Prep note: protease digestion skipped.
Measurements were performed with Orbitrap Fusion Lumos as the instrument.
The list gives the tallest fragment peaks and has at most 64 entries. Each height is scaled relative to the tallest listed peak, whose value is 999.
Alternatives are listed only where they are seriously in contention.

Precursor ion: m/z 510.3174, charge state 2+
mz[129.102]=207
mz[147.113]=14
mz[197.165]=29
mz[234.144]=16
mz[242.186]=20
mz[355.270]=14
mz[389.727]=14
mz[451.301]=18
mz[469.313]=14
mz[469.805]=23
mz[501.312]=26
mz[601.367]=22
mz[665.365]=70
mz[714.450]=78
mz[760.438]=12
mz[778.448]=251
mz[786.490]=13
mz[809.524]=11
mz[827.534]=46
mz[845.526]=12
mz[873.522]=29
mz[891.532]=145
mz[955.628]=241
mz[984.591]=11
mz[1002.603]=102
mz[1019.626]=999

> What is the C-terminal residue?
Lysine [K].

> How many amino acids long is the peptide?
It has 9 residues.

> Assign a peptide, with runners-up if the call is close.
KILGKM[Oxidation]VSK
How sure: secure, 99%

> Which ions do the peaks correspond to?
- y1-H2O, 129.10
- y1, 147.11
- y2, 234.14
- b2, 242.19
- b3, 355.27
- y7²⁺, 389.73
- p-H2O²⁺, 501.31
- y6-CH4SO, 601.37
- y6, 665.37
- y7-CH4SO, 714.45
- y7-H2O, 760.44
- y7, 778.45
- b7, 786.49
- b8-CH4SO, 809.52
- y8-CH4SO, 827.53
- a8, 845.53
- b8, 873.52
- y8, 891.53
- p, 1019.63

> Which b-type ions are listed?
b2, b3, b7 and b8.

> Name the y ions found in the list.
y1, y2, y6, y7 and y8.